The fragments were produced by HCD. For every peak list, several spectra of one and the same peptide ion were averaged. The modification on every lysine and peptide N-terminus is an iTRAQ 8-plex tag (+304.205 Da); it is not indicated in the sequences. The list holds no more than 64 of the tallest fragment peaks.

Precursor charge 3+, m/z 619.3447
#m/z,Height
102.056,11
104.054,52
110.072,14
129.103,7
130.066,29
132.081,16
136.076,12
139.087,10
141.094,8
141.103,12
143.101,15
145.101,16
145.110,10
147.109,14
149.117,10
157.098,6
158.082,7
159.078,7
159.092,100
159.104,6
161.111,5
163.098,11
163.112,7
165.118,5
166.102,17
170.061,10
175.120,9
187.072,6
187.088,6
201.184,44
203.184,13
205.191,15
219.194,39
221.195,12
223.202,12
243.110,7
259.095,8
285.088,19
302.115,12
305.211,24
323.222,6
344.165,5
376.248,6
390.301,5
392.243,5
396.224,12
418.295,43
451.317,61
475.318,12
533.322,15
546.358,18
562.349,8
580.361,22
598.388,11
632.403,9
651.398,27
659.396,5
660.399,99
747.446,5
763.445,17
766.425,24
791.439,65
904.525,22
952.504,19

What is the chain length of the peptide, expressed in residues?
It contains 11 residues.

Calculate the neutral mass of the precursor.
From (m/z − 1.00728) × 3 we get 1855.012 Da.

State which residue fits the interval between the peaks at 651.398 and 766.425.
Gap: 115.027 | Match: aspartate (D) | Residue mass: 115.027

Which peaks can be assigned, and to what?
{"451.317": "y1", "580.361": "y2", "651.398": "y3", "766.425": "y4", "952.504": "y5", "418.295": "b1", "475.318": "b2", "546.358": "b3", "660.399": "b4", "791.439": "b5", "904.525": "b6", "562.349": "y2-H2O", "390.301": "a1", "632.403": "a4", "763.445": "a5", "159.078": "internal-DA-CO", "187.072": "internal-DA", "243.110": "internal-GAN", "302.115": "internal-WD", "102.056": "immonium E", "104.054": "immonium M", "159.092": "immonium W", "305.211": "whole tag"}

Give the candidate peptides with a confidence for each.
IGANMIWDAEK
Conf.: 99%